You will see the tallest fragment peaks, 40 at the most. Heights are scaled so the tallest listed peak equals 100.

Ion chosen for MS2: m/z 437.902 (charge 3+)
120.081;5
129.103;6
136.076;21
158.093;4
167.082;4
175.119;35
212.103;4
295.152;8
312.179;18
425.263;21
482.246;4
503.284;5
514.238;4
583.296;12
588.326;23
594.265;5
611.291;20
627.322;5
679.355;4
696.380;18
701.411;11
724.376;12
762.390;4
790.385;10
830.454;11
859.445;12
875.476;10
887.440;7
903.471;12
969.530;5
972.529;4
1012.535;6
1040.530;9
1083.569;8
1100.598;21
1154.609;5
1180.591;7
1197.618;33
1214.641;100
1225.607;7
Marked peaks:
175.119 → y1
312.179 → y2
425.263 → y3
588.326 → y4
701.411 → y5
830.454 → y6
1100.598 → y8
1214.641 → y9
212.103 → b2
482.246 → b4
611.291 → b5
724.376 → b6
887.440 → b7
158.093 → y1-NH3
295.152 → y2-NH3
969.530 → y7-NH3
1083.569 → y8-NH3
1197.618 → y9-NH3
594.265 → b5-NH3
583.296 → a5
696.380 → a6
859.445 → a7
514.238 → int. NNRE
136.076 → imm Y
Matches:
1. PNNRELYIHR, probability 99%
Elemental formula: C57H90N20O16
Calculated mass: 1310.6844 Da
Matched intensity: 80%
Bonds covered: 8 of 9
Protein: Eukaryotic initiation factor 4A-III (EIF4A3, P38919)
Taxon: Homo sapiens
Neutral mass: 1310.684 Da

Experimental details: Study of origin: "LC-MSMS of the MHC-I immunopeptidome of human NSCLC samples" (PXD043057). The sample analysed here came from Homo sapiens. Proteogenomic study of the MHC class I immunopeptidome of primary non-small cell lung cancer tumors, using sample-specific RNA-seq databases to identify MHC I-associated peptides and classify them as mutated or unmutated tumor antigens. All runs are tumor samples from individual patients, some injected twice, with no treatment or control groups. The sample: material: lung tumor tissue; clinical group: non-small cell lung carcinoma; extract: MHC class I immunoprecipitation (W6/32), eluted peptides. Peptides analyzed as is, no protease digest. Acquisition was done on orbitrap.